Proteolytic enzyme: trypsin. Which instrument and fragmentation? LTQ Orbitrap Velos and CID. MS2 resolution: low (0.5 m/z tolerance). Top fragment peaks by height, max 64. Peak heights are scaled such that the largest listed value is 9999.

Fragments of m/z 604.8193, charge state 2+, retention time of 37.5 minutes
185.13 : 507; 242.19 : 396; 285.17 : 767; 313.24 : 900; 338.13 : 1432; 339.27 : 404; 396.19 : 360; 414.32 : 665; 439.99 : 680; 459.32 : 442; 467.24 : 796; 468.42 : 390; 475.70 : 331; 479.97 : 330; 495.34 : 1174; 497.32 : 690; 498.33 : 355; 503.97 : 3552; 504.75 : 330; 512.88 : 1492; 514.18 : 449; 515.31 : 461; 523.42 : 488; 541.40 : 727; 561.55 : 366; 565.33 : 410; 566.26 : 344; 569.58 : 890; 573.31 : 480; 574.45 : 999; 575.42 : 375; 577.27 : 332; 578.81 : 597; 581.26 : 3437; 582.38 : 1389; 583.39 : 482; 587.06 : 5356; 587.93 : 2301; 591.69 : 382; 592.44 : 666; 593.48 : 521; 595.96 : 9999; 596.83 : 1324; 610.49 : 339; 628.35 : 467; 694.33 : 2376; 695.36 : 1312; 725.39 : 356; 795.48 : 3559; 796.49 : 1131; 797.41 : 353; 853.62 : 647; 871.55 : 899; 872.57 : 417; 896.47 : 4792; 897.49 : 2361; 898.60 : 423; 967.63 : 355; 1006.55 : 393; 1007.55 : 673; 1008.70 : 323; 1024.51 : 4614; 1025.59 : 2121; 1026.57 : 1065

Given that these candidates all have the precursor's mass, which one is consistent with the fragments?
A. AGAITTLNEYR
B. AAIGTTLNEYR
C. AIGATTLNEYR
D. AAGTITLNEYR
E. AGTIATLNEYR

C - AIGATTLNEYR.

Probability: 0.99
Labelled peaks: 185.13 [b2]; 242.19 [b3]; 285.17 [a4]; 313.24 [b4]; 338.13 [y2]; 396.19 [b5-H2O]; 414.32 [b5]; 467.24 [y3]; 497.32 [b6-H2O]; 503.97 [y9-H2O^2+]; 512.88 [y9^2+]; 515.31 [b6]; 569.58 [y10^2+]; 581.26 [y4]; 582.38 [y4 13C]; 595.96 [p-H2O^2+]; 628.35 [b7]; 694.33 [y5]; 695.36 [y5 13C]; 725.39 [b8-NH3]; 795.48 [y6]; 796.49 [y6 13C]; 871.55 [b9]; 872.57 [b9 13C]; 896.47 [y7]; 897.49 [y7 13C]; 967.63 [y8]; 1007.55 [y9-NH3]; 1008.70 [y9-NH3 13C]; 1024.51 [y9]; 1025.59 [y9 13C]